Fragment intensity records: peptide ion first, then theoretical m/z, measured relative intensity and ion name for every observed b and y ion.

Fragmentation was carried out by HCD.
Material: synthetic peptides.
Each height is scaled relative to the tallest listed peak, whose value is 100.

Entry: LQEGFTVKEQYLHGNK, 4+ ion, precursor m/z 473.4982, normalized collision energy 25
147.1128|22 <y1>
228.1217|15 <y4 2+>
242.1499|84 <b2>
284.6637|7 <y5 2+>
318.1772|30 <y3>
371.1925|9 <b3>
372.8647|6 <y9 3+>
405.8875|8 <y10 3+>
430.2247|10 <y7 2+>
439.5701|8 <y11 3+>
455.2361|74 <y4>
488.5929|18 <y12 3+>
494.7460|7 <y8 2+>
507.6001|72 <y13 3+>
550.6143|100 <y14 3+>
558.7935|68 <y9 2+>
568.3202|21 <y5>
575.2824|7 <b5>
582.2933|39 <b15 3+>
593.3004|45 <y15 3+>
608.3276|44 <y10 2+>
658.8515|75 <y11 2+>
731.3835|16 <y6>
732.3857|22 <y12 2+>
760.8964|41 <y13 2+>
825.4177|6 <y14 2+>
988.4847|8 <y8>

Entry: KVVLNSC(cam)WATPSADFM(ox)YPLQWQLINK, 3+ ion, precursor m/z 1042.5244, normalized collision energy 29
147.1128|9 <y1>
228.1707|7 <b2>
244.1656|2 <y4 2+>
261.1557|59 <y2>
327.2391|10 <b3>
374.2398|26 <y3>
440.3231|7 <b4>
487.3239|29 <y4>
554.3661|5 <b5>
570.3322|25 <y9 2+>
615.3824|22 <y5>
641.3981|4 <b6>
651.8639|18 <y10 2+>
765.3745|8 <b14 2+>
798.9158|3 <y12 2+>
801.4617|42 <y6>
838.9087|4 <b15 2+>
929.5203|20 <y7>
983.9902|14 <y16 2+>
987.5081|15 <b8>
1034.5140|7 <y17 2+>
1058.5452|29 <b9>
1139.6571|100 <y9>
1159.5929|73 <b10>
1256.6456|4 <b11>
1302.7205|32 <y10>
1343.6776|4 <b12>
1449.7559|9 <y11>
1529.7417|9 <b14>
1596.8243|4 <y12>
1711.8512|3 <y13>
1986.9088|3 <b17>

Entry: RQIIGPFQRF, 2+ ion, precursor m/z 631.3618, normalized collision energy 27
166.0863|21 <y1>
285.1670|9 <b2>
322.1874|6 <y2>
398.2510|18 <b3>
511.3351|42 <b4>
548.8223|100 <b9 2+>
568.3566|24 <b5>
694.3671|4 <y5>
751.3886|22 <y6>
812.4777|26 <b7>
864.4727|18 <y7>
940.5363|24 <b8>
977.5567|19 <y8>
1105.6152|61 <y9>

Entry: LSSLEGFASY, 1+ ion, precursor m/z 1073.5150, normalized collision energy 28
182.0812|13 <y1>
201.1234|40 <b2>
269.1132|67 <y2>
288.1554|43 <b3>
340.1503|37 <y3>
401.2395|26 <b4>
487.2187|20 <y4>
530.2820|77 <b5>
544.2402|38 <y5>
673.2828|61 <y6>
734.3719|100 <b7>
786.3668|29 <y7>
805.4091|98 <b8>
873.3989|16 <y8>
892.4411|55 <b9>
960.4309|4 <y9>

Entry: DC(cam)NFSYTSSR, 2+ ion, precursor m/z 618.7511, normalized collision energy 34
175.1190|16 <y1>
262.1510|8 <y2>
276.0649|68 <b2>
349.1830|20 <y3>
390.1078|22 <b3>
450.2307|39 <y4>
481.2223|1 <y8 2+>
537.1762|8 <b4>
613.2940|51 <y5>
624.2083|1 <b5>
700.3260|100 <y6>
847.3945|41 <y7>
961.4374|48 <y8>

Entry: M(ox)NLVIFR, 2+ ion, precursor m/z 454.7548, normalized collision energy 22
175.1190|10 <y1>
262.0856|50 <b2>
322.1874|31 <y2>
324.2156|1 <y5 2+>
375.1697|54 <b3>
435.2714|80 <y3>
474.2381|18 <b4>
534.3398|100 <y4>
587.3221|4 <b5>
647.4239|47 <y5>
734.3906|1 <b6>
761.4669|16 <y6>

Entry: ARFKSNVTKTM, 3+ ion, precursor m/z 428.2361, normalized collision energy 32
150.0583|100 <y1>
228.1455|40 <b2>
251.1060|44 <y2>
295.6741|30 <b5 2+>
352.6956|15 <b6 2+>
375.2139|22 <b3>
379.2010|27 <y3>
452.7536|13 <b8 2+>
480.2487|67 <y4>
503.3089|62 <b4>
516.8011|67 <b9 2+>
567.3250|53 <b10 2+>
579.3171|21 <y5>
590.3409|39 <b5>
704.3839|38 <b6>
780.3920|9 <y7>
803.4523|25 <b7>
904.4999|35 <b8>

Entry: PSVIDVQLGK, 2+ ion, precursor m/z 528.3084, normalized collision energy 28
147.1128|39 <y1>
185.0921|76 <b2>
204.1343|34 <y2>
284.1605|65 <b3>
317.2183|21 <y3>
397.2445|13 <b4>
445.2769|12 <y4>
512.2715|24 <b5>
544.3453|31 <y5>
611.3399|8 <b6>
659.3723|68 <y6>
739.3985|12 <b7>
772.4564|100 <y7>
871.5247|76 <y8>
958.5568|86 <y9>

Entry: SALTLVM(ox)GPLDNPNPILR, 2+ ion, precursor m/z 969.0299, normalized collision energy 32
159.0764|7 <b2>
175.1190|19 <y1>
272.1605|16 <b3>
288.2030|12 <y2>
373.2082|32 <b4>
401.2871|2 <y3>
486.2922|21 <b5>
498.3398|30 <y4>
574.8248|5 <y10 2+>
585.3607|12 <b6>
603.3355|4 <y11 2+>
612.3828|4 <y5>
676.8532|8 <y12 2+>
709.4355|45 <y6>
726.3874|6 <y13 2+>
732.3961|4 <b7>
782.9294|1 <y14 2+>
789.4175|3 <b8>
823.4785|56 <y7>
833.4532|2 <y15 2+>
886.4703|1 <b9>
938.5054|16 <y8>
999.5543|1 <b10>
1051.5895|3 <y9>
1114.5813|1 <b11>
1148.6422|47 <y10>
1205.6637|100 <y11>
1228.6241|1 <b12>
1352.6991|57 <y12>
1451.7675|26 <y13>
1564.8516|7 <y14>
1665.8993|2 <y15>

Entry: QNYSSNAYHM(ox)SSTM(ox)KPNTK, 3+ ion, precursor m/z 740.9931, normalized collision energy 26
243.1088|39 <b2>
406.1721|8 <b3>
459.2562|13 <y4>
647.2999|13 <y11 2+>
728.8316|20 <y12 2+>
764.3502|14 <y13 2+>
821.3716|22 <y14 2+>
864.8876|40 <y15 2+>
908.4036|100 <y16 2+>
989.9353|85 <y17 2+>
1046.9568|13 <y18 2+>

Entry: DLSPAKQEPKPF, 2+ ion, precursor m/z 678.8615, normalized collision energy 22
229.1183|13 <b2>
263.1390|100 <y2>
316.1503|15 <b3>
391.2340|2 <y3>
483.7482|1 <b9 2+>
484.2402|1 <b5>
488.2867|33 <y4>
521.2900|68 <y9 2+>
547.7957|8 <b10 2+>
564.8060|47 <y10 2+>
596.3220|14 <b11 2+>
612.3351|4 <b6>
617.3293|3 <y5>
621.3481|28 <y11 2+>
740.3937|5 <b7>
745.3879|5 <y6>
869.4363|37 <b8>
873.4828|4 <y7>
944.5200|1 <y8>
1041.5728|15 <y9>
1094.5841|52 <b10>
1128.6047|4 <y10>